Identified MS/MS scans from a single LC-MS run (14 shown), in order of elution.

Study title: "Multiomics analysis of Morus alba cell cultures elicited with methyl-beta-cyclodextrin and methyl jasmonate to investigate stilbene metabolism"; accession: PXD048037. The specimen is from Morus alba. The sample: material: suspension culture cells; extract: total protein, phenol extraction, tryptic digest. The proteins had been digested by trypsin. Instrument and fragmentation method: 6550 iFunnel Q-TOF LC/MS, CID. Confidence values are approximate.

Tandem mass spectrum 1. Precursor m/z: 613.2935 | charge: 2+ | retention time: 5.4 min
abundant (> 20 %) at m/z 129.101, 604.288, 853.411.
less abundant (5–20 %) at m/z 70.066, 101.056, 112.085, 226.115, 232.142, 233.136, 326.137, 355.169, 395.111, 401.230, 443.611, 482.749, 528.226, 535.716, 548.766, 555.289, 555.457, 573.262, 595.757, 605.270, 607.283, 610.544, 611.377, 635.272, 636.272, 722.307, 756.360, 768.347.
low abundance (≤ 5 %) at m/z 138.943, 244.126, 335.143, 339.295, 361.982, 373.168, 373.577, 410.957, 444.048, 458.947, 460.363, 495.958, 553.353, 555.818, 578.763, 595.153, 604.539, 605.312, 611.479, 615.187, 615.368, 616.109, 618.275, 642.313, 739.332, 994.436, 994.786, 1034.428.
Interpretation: EDKPNSPPEGR [0.99]
Molecular formula: C50H80N16O20
Fragment ions: 232.142 is y2; 555.289 is y5; 642.313 is y6; 756.360 is y7; 853.411 is y8; 548.766 is y10²⁺; 373.168 is b3; 768.347 is b7; 994.436 is b9; 739.332 is y7-NH3; 482.749 is y9-NH3²⁺; 1034.428 is b10-NH3; 604.288 is p-H2O²⁺; 70.066 is immonium P; 112.085 is immonium R-NH3

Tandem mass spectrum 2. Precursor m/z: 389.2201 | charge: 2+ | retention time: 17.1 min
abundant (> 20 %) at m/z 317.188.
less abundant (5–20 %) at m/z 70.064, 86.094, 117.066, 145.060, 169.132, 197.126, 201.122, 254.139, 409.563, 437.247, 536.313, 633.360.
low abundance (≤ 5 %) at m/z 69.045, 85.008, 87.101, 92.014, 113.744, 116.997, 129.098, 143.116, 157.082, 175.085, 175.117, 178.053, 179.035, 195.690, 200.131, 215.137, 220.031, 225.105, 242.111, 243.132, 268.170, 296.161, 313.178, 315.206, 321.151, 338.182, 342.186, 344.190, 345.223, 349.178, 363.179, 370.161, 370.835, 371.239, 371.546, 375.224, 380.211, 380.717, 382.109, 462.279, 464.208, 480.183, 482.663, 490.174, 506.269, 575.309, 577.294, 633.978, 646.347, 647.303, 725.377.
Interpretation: GSPVVYR [0.90]
Molecular formula: C35H56N10O10
Fragment ions: 175.117 is y1; 338.182 is y2; 437.247 is y3; 536.313 is y4; 633.360 is y5; 317.188 is y5²⁺; 145.060 is b2; 242.111 is b3; 321.151 is y2-NH3; 117.066 is a2; 380.211 is p-H2O²⁺; 169.132 is int. PV-CO; 197.126 is int. PV; 70.064 is immonium P

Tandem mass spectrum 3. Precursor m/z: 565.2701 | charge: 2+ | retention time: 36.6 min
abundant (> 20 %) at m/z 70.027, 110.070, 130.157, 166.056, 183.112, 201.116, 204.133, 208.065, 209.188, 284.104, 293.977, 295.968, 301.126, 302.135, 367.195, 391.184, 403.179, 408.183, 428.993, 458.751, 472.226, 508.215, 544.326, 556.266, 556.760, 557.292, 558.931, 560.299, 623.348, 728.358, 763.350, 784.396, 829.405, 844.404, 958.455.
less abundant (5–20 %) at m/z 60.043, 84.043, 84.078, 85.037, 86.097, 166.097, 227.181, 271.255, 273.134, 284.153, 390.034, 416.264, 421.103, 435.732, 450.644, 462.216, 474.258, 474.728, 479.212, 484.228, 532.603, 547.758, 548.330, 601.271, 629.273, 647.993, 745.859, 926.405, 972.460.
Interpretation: YHTVFDYGK [0.95]
Molecular formula: C54H72N12O15
Fragment ions: 204.133 is y2; 367.195 is y3; 728.358 is y6; 829.405 is y7; 301.126 is b2; 763.350 is b6; 926.405 is b7; 474.728 is y8-H2O²⁺; 273.134 is a2; 556.266 is p-H2O²⁺; 556.760 is p-NH3²⁺; 110.070 is immonium H

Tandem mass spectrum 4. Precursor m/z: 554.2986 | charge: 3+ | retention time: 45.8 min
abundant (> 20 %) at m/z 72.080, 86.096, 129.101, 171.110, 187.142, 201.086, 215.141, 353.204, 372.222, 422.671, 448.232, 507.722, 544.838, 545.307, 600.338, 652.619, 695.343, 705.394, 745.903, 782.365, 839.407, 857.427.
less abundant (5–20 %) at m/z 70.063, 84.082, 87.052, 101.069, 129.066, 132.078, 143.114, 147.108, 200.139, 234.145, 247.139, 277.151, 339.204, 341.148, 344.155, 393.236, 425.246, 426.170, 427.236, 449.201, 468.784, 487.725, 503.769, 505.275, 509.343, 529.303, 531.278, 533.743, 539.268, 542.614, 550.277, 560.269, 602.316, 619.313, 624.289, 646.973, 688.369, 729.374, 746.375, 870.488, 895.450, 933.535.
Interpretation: KIYVSNVGAELDPQK [0.90]
Molecular formula: C74H121N19O24
Fragment ions: 372.222 is y3; 600.338 is y5; 729.374 is y6; 857.427 is y8; 705.394 is b6; 353.204 is b6²⁺; 531.278 is b10²⁺; 129.101 is y1-H2O; 688.369 is b6-NH3; 70.063 is immonium P; 72.080 is immonium V; 86.096 is immonium L/I

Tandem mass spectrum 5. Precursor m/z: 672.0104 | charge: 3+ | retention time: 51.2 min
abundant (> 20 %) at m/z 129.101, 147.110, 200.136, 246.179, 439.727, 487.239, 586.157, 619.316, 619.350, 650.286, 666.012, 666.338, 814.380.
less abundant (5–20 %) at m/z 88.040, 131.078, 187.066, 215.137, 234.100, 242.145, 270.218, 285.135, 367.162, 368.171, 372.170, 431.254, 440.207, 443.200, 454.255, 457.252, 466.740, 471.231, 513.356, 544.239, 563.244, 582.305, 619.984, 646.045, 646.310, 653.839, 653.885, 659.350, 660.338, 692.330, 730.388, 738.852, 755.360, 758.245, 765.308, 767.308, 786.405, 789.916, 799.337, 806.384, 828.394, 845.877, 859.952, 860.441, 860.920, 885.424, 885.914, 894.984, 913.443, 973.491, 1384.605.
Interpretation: GTHFEIEVKPEDTVADVK [0.90]
Molecular formula: C89H140N22O31
Fragment ions: 147.110 is y1; 246.179 is y2; 973.491 is y9; 487.239 is y9²⁺; 786.405 is y14²⁺; 859.952 is y15²⁺; 619.316 is y16³⁺; 443.200 is b4; 814.380 is b7; 913.443 is b8; 129.101 is y1-H2O; 666.012 is p-H2O³⁺; 666.338 is p-NH3³⁺; 372.170 is int. EIE; 88.040 is immonium D

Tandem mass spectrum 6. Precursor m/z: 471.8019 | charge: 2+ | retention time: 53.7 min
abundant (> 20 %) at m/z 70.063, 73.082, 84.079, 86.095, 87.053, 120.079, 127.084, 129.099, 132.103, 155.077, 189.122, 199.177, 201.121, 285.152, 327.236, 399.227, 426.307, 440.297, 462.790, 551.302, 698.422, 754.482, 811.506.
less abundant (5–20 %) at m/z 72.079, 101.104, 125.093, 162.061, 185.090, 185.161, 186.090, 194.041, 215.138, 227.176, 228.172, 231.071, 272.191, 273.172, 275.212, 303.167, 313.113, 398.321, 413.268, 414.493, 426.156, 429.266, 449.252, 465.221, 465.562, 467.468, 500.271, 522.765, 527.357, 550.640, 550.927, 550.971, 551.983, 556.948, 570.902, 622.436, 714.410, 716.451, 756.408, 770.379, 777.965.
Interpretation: KVVVTLNGI [0.99]
Molecular formula: C43H79N11O12
Fragment ions: 132.103 is y1; 189.122 is y2; 303.167 is y3; 228.172 is b2; 327.236 is b3; 426.307 is b4; 527.357 is b5; 754.482 is b7; 811.506 is b8; 399.227 is y4-NH3; 500.271 is y5-NH3; 622.436 is b6-H2O; 462.790 is p-H2O²⁺; 72.079 is immonium V; 86.095 is immonium L/I

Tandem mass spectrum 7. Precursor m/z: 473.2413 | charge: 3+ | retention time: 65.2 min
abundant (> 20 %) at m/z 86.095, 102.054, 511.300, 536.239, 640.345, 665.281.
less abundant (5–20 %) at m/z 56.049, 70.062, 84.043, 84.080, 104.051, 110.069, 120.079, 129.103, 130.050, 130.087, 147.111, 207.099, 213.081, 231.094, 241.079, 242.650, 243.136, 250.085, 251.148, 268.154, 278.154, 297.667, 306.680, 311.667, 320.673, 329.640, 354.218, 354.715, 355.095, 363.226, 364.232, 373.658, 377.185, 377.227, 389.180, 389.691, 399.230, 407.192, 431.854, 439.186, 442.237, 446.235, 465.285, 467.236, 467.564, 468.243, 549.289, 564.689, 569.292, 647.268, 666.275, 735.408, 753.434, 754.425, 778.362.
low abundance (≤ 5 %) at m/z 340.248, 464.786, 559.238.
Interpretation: LHLFELEEEMK [0.99]
Molecular formula: C64H100N14O20S
Fragment ions: 147.111 is y1; 278.154 is y2; 407.192 is y3; 536.239 is y4; 665.281 is y5; 778.362 is y6; 389.691 is y6²⁺; 251.148 is b2; 364.232 is b3; 511.300 is b4; 640.345 is b5; 320.673 is b5²⁺; 753.434 is b6; 129.103 is y1-H2O; 130.087 is y1-NH3; 389.180 is y3-H2O; 647.268 is y5-H2O; 311.667 is b5-H2O²⁺; 735.408 is b6-H2O; 467.236 is p-H2O³⁺; 467.564 is p-NH3³⁺; 84.043 is immonium E-H2O; 84.080 is immonium K-NH3; 86.095 is immonium L/I; 102.054 is immonium E; 104.051 is immonium M; 110.069 is immonium H; 120.079 is immonium F

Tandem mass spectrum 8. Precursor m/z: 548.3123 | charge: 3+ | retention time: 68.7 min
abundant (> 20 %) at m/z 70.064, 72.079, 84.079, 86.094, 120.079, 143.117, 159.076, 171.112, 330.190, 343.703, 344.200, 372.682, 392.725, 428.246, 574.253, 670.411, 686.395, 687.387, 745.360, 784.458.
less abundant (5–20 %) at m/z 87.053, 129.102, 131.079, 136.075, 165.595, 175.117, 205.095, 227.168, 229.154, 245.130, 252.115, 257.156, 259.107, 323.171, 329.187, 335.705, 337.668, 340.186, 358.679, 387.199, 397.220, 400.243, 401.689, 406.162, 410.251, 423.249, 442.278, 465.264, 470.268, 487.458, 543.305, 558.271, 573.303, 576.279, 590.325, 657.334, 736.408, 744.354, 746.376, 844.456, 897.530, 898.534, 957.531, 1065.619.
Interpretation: TGVYKPPTLPFIPGR [0.90]
Molecular formula: C79H123N19O19
Fragment ions: 175.117 is y1; 329.187 is y3; 442.278 is y4; 686.395 is y6; 343.703 is y6²⁺; 400.243 is y7²⁺; 159.076 is b2; 844.456 is b8; 957.531 is b9; 470.268 is b9-H2O²⁺; 131.079 is a2; 70.064 is immonium P; 72.079 is immonium V; 84.079 is immonium K-NH3; 86.094 is immonium L/I; 120.079 is immonium F; 136.075 is immonium Y

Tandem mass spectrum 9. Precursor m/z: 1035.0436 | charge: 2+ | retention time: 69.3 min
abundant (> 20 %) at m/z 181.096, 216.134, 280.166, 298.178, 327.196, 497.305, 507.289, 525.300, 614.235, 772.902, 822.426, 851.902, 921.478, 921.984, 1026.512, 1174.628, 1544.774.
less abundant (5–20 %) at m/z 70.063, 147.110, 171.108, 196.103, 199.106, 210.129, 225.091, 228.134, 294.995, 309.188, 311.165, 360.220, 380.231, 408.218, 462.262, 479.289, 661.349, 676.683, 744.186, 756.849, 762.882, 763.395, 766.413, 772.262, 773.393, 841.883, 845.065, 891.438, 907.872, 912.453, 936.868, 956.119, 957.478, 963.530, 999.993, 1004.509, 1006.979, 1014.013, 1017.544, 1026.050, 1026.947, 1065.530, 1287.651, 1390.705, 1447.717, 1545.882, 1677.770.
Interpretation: AGVPTVPGSEGLLQSTEEAVK [0.99]
Molecular formula: C89H149N23O33
Fragment ions: 891.438 is y8; 1174.628 is y11; 1390.705 is y13; 1447.717 is y14; 1544.774 is y15; 772.902 is y15²⁺; 822.426 is y16²⁺; 921.478 is y18²⁺; 228.134 is b3; 525.300 is b6; 766.413 is b9; 408.218 is b5-H2O; 507.289 is b6-H2O; 497.305 is a6; 181.096 is int. PT-H2O; 199.106 is int. PT; 280.166 is int. VPT-H2O; 298.178 is int. VPT; 70.063 is immonium P; 921.984 is y18²⁺ 13C

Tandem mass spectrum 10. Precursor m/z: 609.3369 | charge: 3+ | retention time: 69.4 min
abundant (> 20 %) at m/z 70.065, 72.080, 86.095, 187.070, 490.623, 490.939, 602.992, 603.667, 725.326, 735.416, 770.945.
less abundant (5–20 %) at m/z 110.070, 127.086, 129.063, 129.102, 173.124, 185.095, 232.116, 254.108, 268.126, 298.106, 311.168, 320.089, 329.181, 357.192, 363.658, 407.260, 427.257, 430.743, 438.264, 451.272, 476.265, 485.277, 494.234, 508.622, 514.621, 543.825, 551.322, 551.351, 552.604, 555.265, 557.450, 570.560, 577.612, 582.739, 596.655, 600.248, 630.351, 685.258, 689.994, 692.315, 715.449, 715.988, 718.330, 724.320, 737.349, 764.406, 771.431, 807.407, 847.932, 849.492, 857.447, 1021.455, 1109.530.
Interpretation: EGVAPINLIVEHELHR [0.90]
Molecular formula: C81H132N24O24
Fragment ions: 630.351 is y10²⁺; 735.416 is y12²⁺; 770.945 is y13²⁺; 187.070 is b2; 268.126 is b3-H2O; 603.667 is p-NH3³⁺; 70.065 is immonium P; 72.080 is immonium V; 86.095 is immonium L/I; 110.070 is immonium H

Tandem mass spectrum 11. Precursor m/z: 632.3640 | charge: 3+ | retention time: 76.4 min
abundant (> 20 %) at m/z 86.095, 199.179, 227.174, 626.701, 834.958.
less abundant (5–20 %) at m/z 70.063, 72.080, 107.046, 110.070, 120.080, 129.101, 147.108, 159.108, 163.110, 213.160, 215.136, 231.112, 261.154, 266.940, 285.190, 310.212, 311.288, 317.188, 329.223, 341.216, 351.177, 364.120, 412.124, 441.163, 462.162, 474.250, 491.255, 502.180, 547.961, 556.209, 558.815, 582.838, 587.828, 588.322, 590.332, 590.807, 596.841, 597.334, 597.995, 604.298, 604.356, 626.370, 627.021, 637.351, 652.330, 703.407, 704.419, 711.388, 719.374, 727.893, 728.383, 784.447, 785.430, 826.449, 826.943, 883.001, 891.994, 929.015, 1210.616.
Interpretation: LLTISNHVSNILVMVNK [0.90]
Molecular formula: C84H147N23O24S
Fragment ions: 261.154 is y2; 590.332 is y5; 703.407 is y6; 558.815 is y10²⁺; 727.893 is y13²⁺; 784.447 is y14²⁺; 834.958 is y15²⁺; 227.174 is b2; 596.841 is b11²⁺; 129.101 is y1-H2O; 719.374 is y13-NH3²⁺; 826.449 is y15-NH3²⁺; 883.001 is y16-NH3²⁺; 310.212 is b3-H2O; 587.828 is b11-H2O²⁺; 588.322 is b11-NH3²⁺; 199.179 is a2; 626.370 is p-H2O³⁺; 213.160 is int. LV; 341.216 is int. NIL; 351.177 is int. NHV; 72.080 is immonium V; 86.095 is immonium L/I; 110.070 is immonium H; 626.701 is p-H2O³⁺ 13C

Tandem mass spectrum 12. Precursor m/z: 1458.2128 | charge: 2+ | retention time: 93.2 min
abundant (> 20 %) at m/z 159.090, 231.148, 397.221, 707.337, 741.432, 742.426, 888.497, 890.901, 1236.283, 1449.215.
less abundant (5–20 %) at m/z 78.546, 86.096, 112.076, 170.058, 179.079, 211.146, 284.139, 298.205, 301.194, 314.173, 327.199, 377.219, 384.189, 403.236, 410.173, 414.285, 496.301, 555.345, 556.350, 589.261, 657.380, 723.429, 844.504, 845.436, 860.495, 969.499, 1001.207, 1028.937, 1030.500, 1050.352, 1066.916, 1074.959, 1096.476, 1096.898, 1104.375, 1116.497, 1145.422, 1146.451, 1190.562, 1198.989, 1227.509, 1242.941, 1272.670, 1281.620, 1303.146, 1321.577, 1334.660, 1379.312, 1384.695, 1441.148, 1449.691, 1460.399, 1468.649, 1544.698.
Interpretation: KEIALWFPEGTVNWQSNAHPWIYE [0.90]
Molecular formula: C139H191N33O37
Fragment ions: 707.337 is y5; 1116.497 is y9; 1544.698 is y12; 555.345 is b5; 741.432 is b6; 888.497 is b7; 1272.670 is b11; 1303.146 is b22²⁺; 1384.695 is b23²⁺; 723.429 is b6-H2O; 1449.215 is p-H2O²⁺; 1449.691 is p-NH3²⁺; 314.173 is int. EIA; 397.221 is int. PWI; 86.096 is immonium L/I; 159.090 is immonium W

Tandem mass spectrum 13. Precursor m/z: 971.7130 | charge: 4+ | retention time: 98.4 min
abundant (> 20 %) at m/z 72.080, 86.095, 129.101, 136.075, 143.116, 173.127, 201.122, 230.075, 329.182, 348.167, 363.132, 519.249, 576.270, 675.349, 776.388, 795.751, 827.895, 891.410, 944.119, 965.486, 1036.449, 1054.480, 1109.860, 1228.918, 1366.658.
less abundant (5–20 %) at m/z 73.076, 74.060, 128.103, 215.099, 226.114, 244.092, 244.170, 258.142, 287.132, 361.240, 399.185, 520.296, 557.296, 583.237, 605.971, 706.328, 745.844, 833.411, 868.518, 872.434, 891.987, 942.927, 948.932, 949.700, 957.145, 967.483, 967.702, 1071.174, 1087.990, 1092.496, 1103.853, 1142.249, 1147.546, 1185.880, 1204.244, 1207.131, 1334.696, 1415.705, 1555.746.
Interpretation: SLGADLSIDYTKENFEELSEKFDVVYDTVGQSER [0.90]
Molecular formula: C170H259N41O63
Fragment ions: 519.249 is y4; 576.270 is y5; 675.349 is y6; 776.388 is y7; 891.410 is y8; 1054.480 is y9; 1109.860 is y28³⁺; 1147.546 is y29³⁺; 1185.880 is y30³⁺; 201.122 is b2; 258.142 is b3; 329.182 is b4; 557.296 is b6; 872.434 is b9; 827.895 is b15²⁺; 1415.705 is b25²⁺; 944.119 is b25³⁺; 287.132 is y2-NH3; 1036.449 is y9-H2O; 745.844 is b14-NH3²⁺; 173.127 is a2; 244.092 is int. EN; 72.080 is immonium V; 74.060 is immonium T; 86.095 is immonium L/I; 136.075 is immonium Y

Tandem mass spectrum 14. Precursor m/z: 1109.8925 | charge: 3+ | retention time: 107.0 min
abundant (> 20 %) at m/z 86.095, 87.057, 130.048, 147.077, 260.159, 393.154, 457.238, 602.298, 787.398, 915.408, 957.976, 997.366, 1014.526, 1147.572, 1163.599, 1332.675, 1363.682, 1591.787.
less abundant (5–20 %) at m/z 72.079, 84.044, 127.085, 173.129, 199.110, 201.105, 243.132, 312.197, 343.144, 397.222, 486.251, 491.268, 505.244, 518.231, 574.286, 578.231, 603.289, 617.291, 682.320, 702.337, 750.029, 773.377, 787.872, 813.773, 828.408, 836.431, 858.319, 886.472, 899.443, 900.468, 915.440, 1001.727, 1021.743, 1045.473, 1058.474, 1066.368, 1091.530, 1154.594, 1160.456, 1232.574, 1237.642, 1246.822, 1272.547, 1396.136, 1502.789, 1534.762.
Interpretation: LPLWHEELEPQNSLLDILNASSPEPMNIQ [0.90]
Molecular formula: C148H231N37O48S
Fragment ions: 147.077 is y1; 260.159 is y2; 505.244 is y4; 602.298 is y5; 828.408 is y7; 915.408 is y8; 1147.572 is b9; 574.286 is b9²⁺; 787.398 is b13²⁺; 900.468 is b15²⁺; 957.976 is b16²⁺; 1014.526 is b17²⁺; 1163.599 is b20²⁺; 1363.682 is b24²⁺; 1534.762 is b27²⁺; 130.048 is y1-NH3; 243.132 is y2-NH3; 1154.594 is b20-H2O²⁺; 343.144 is int. PMN; 397.222 is int. PLW; 682.320 is int. PEPMNI; 84.044 is immonium E-H2O; 86.095 is immonium L/I